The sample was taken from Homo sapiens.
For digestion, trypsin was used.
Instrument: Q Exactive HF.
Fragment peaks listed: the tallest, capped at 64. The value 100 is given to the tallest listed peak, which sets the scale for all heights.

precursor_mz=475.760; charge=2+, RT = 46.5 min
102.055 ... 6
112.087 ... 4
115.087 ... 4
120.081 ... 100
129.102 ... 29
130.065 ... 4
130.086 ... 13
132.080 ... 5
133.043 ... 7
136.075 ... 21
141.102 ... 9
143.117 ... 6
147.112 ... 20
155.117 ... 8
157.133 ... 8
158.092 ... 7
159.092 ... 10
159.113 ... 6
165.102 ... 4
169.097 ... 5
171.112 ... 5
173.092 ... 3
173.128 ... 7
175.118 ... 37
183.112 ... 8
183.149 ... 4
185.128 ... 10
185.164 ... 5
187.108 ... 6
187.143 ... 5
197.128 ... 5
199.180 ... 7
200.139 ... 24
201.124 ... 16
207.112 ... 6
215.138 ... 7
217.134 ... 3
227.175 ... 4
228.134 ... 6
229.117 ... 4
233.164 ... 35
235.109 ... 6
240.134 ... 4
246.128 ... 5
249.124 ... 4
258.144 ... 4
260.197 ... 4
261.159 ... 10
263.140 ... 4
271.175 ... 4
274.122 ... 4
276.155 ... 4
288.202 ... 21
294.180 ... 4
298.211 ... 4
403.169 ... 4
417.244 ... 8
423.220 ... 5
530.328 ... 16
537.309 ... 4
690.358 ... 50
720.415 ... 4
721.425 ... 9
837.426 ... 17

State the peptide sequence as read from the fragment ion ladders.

Charge 2+ and m/z 475.760 put the neutral mass of the precursor at 949.505 Da.

In the y series, reading runs from the C-terminus and begins at water plus a proton (19.018):
y1 175.118: +156.100 = R
y2 288.202: +113.084 = L/I
y3 417.244: +129.042 = maybe E
y4 530.328: +113.084 = L/I
y5 690.358: +160.030 = C(+57.02)
y6 837.426: +147.068 = F
Subtract the last y ion from the whole peptide (MH+): 113.09 = L/I

Result: LFC[+57.0215]L[129.042 Da]LR, incomplete where a mass is shown. L stands for leucine or isoleucine, which have the same mass.

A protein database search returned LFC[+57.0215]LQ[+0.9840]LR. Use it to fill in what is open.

Q[+0.9840] weighs 129.043, for the gap of 129.042.
The peptide's calculated mass is 949.506 Da.

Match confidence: very strong, 99%
Fragment assignments: 175.118 y1, 288.202 y2, 417.244 y3, 530.328 y4, 690.358 y5, 837.426 y6, 261.159 b2, 158.092 y1-17, 271.175 y2-17, 233.164 a2, 246.128 internal-C[+57.0215]L-28, 274.122 internal-C[+57.0215]L, 112.087 immonium R-17, 120.081 immonium F, 133.043 immonium C(cam)